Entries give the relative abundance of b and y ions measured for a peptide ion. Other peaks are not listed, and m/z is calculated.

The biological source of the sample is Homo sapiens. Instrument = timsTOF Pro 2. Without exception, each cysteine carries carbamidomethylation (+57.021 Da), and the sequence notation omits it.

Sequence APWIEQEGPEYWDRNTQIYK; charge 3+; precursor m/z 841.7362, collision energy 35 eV
1. 310.176, 63 = y2
2. 355.176, 72 = b3
3. 423.260, 87 = y3
4. 461.759, 100 = y7^2
5. 468.261, 51 = b4
6. 519.272, 37 = y8^2
7. 597.303, 67 = b5
8. 612.312, 43 = y9^2
9. 693.844, 64 = y10^2
10. 725.362, 11 = b6
11. 806.891, 38 = y12^2
12. 835.402, 62 = y13^2
13. 854.404, 28 = b7
14. 899.923, 76 = y14^2
15. 922.510, 31 = y7
16. 963.953, 60 = y15^2
17. 1028.474, 39 = y16^2
18. 1085.016, 73 = y17^2
19. 1107.516, 70 = b18^2
20. 1178.056, 52 = y18^2
21. 1189.048, 38 = b19^2

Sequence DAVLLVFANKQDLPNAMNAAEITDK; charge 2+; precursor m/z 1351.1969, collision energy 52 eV
1. 399.224, 71 = b4
2. 476.271, 71 = y4
3. 611.376, 20 = b6
4. 1274.604, 100 = y12
5. 1387.689, 61 = y13

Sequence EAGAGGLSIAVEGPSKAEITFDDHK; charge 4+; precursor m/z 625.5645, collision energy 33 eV
1. 284.172, 44 = y2
2. 399.199, 42 = y3
3. 514.226, 18 = y4
4. 538.256, 8 = y9^2
5. 643.305, 9 = b8
6. 661.294, 14 = y5
7. 722.857, 28 = y13^2
8. 762.342, 22 = y6
9. 787.378, 42 = y14^2
10. 836.912, 16 = y15^2
11. 869.455, 9 = b19^2
12. 872.431, 100 = y16^2
13. 928.973, 17 = y17^2
14. 972.489, 43 = y18^2
15. 1004.468, 13 = y8
16. 1075.505, 31 = y9
17. 1203.600, 14 = y10

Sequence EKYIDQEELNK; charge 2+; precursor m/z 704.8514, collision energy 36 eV
1. 258.145, 17 = b2
2. 261.156, 23 = y2
3. 374.240, 41 = y3
4. 421.208, 100 = b3
5. 503.282, 32 = y4
6. 534.292, 35 = b4
7. 632.325, 24 = y5
8. 649.319, 31 = b5
9. 760.384, 23 = y6
10. 777.378, 13 = b6
11. 875.411, 71 = y7
12. 906.420, 14 = b7
13. 988.495, 33 = y8
14. 1035.463, 13 = b8
15. 1148.547, 6 = b9
16. 1151.558, 62 = y9
17. 1262.590, 8 = b10
18. 1279.653, 8 = y10